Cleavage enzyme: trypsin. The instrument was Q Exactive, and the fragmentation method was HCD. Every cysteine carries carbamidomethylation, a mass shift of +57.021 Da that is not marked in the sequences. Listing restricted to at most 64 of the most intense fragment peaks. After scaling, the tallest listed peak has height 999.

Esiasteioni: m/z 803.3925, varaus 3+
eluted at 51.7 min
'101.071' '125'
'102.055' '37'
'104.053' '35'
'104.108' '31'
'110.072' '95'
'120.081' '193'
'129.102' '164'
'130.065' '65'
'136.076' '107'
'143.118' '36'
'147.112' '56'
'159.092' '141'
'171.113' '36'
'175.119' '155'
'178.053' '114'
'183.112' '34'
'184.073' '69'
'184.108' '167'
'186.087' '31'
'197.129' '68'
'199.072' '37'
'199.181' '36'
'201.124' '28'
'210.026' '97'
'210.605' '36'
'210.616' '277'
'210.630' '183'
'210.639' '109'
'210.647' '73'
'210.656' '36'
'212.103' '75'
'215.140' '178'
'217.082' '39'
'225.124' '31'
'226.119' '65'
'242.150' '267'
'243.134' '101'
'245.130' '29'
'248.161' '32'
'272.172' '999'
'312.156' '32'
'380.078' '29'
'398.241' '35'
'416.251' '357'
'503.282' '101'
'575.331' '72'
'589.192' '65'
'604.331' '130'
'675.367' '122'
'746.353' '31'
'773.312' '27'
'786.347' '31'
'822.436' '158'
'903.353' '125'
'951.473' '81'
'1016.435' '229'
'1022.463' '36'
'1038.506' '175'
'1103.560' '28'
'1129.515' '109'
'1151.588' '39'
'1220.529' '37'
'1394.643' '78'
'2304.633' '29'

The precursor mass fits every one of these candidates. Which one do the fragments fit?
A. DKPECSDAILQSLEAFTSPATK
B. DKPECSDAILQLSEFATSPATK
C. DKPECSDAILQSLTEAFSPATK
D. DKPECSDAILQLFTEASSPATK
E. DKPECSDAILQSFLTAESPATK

Answer: B, DKPECSDAILQLSEFATSPATK. Matching b and y ions: 11 for A, 13 for B, 9 for C, 9 for D and 9 for E.

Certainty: near certain
Fragment annotation: 101.071: immonium Q | 102.055: immonium E | 120.081: immonium F | 129.102: y1-H2O | 147.112: y1 | 226.119: b2-H2O | 248.161: y2 | 398.241: y4-H2O | 416.251: y4 | 503.282: y5 | 589.192: int PECSD | 604.331: y6 | 675.367: y7 | 822.436: y8 | 903.353: b8 | 951.473: y9 | 1016.435: b9 | 1038.506: y10 | 1129.515: b10 | 1151.588: y11